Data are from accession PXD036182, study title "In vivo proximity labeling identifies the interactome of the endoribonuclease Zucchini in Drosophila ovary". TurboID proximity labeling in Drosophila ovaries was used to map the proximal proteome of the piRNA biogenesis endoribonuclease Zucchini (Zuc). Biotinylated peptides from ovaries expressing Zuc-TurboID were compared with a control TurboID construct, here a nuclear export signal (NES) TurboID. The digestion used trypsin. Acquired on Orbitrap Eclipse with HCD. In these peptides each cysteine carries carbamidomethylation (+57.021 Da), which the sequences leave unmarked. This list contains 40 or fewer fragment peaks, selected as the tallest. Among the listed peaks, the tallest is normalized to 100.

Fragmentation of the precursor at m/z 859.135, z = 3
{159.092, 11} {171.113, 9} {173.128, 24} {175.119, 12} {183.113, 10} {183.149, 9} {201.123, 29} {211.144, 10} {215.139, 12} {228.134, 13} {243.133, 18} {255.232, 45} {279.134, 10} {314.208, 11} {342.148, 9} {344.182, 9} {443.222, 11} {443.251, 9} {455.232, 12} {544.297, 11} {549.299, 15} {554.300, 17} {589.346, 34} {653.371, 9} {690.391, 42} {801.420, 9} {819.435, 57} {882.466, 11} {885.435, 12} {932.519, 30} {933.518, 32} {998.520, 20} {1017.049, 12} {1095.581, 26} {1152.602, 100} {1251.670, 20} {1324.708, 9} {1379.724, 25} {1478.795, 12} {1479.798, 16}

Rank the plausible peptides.
1. TVLETPPM(+15.99)IVVGAVGYIETPFGLR: 0.98

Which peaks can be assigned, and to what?
  171.113 int. AV
  173.128 a2
  175.119 y1
  183.113 b2-H2O
  201.123 b2
  215.139 int. LE-CO
  228.134 int. VGA
  243.133 int. LE
  314.208 b3
  342.148 int. PPM(+15.99)
  344.182 int. LET
  443.251 b4
  455.232 int. PPM(+15.99)I
  544.297 b5
  554.300 int. PPM(+15.99)IV
  589.346 y5
  653.371 int. PPM(+15.99)IVV
  690.391 y6
  801.420 y7-H2O
  819.435 y7
  885.435 b8
  932.519 y8
  933.518 y8 isotope
  998.520 b9
  1095.581 y9
  1152.602 y10
  1251.670 y11
  1324.708 b13
  1379.724 y13
  1478.795 y14
  1479.798 y14 isotope

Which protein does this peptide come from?
Large ribosomal subunit protein uL3 (RpL3, O16797), residues 77 to 100; number of other genes with the same peptide: 1.

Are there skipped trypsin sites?
No, none.

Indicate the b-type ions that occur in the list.
b2, b3, b4, b5, b8, b9 and b13.